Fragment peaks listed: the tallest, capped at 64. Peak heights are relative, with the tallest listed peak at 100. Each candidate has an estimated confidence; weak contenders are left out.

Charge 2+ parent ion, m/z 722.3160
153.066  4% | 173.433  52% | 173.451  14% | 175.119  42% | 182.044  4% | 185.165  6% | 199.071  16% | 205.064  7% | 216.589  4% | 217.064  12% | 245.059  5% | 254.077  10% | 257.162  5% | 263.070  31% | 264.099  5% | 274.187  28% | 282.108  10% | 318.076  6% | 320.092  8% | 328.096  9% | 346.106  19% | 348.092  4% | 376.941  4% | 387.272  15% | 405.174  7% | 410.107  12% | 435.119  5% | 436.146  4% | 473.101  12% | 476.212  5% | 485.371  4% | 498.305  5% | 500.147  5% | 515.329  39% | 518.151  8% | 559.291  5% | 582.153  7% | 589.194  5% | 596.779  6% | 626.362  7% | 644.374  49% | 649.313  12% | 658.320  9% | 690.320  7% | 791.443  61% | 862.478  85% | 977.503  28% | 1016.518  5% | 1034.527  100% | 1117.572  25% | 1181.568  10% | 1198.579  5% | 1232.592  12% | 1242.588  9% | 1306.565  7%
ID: M[Oxidation]DM[Oxidation]GDAFEQIVR (secure)
Modifications: oxidation on M1 and oxidation on M3 | Monoisotopic mass: 1442.6170 Da | Mass error: +0.3 ppm | Share of listed intensity explained: 71% | Protein: Transcriptional regulator, RpiR family (CD630_20480, Q188B6) | Organism: Clostridioides difficile | Neutral mass: 1442.617 Da | Order not fixed by the main ion series: M1-D2
Assigned peaks: y1 = 175.119, y2 = 274.187, y3 = 387.272, y4 = 515.329, y5 = 644.374, y6 = 791.443, y7 = 862.478, y8 = 977.503, y9 = 1034.527, y10 = 1181.568, b2 = 263.070, b3 = 410.107, b5 = 582.153, y2-NH3 = 257.162, y4-NH3 = 498.305, y5-H2O = 626.362, y9-H2O = 1016.518, y11-CH4SO = 1232.592, b2-CH4SO = 199.071, b2-H2O = 245.059, b3-CH4SO = 346.106, b6-CH4SO = 589.194, parent-CH4SO²⁺ = 690.320, int. M[Oxidation]G = 205.064, int. DM[Oxidation]G = 320.092, int. FEQ = 405.174, int. DM[Oxidation]GD = 435.119, int. AFEQ = 476.212

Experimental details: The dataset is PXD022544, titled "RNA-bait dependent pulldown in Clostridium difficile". The sample is from Clostridioides difficile 630. Sample details: strain: 630; material: cell lysate; extract: RNA-bait pull-down eluate (streptavidin beads). The sample was digested using trypsin. Fragmentation: HCD; instrument: Orbitrap Fusion.